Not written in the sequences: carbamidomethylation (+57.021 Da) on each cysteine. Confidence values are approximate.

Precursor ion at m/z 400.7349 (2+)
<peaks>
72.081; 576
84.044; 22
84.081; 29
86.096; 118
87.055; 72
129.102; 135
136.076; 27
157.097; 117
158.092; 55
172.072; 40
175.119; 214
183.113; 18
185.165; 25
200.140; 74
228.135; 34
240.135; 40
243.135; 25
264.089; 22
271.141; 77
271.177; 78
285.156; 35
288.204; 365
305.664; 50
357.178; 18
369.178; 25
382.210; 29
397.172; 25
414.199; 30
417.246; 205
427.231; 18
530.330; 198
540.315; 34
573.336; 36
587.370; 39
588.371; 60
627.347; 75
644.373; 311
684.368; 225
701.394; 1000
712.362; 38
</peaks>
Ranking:
* VGNLELR, probability 0.99
Formula: C34H61N11O11
Precursor error: +0.1 ppm
Backbone bonds with an ion: 6 of 6
Protein: Uncharacterized protein (KIW84_064008, A0A9D4WBJ9)
Protein positions: 478-484
Organism: Pisum sativum
Order taken from the database: none
Peak annotations:
175.12	y1
288.20	y2
417.25	y3
530.33	y4
644.37	y5
701.39	y6
157.10	b2
271.14	b3
158.09	y1-NH3
271.18	y2-NH3
627.35	y5-NH3
684.37	y6-NH3
129.10	a2
172.07	int. GN
200.14	int. NL-CO
228.14	int. NL
243.14	int. LE
285.16	int. GNL
357.18	int. NLE
414.20	int. GNLE
72.08	imm V
84.04	imm E-H2O
86.10	imm L/I
87.06	imm N

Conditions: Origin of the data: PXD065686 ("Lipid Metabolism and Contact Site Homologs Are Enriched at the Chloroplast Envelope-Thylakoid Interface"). The analysed material came from Lathyrus oleraceus. Experimental condition: material: chloroplast membrane fraction; extract: sucrose gradient membrane fraction, in-gel tryptic digest. The digestion used trypsin. Mass spectrometer used: Orbitrap Eclipse.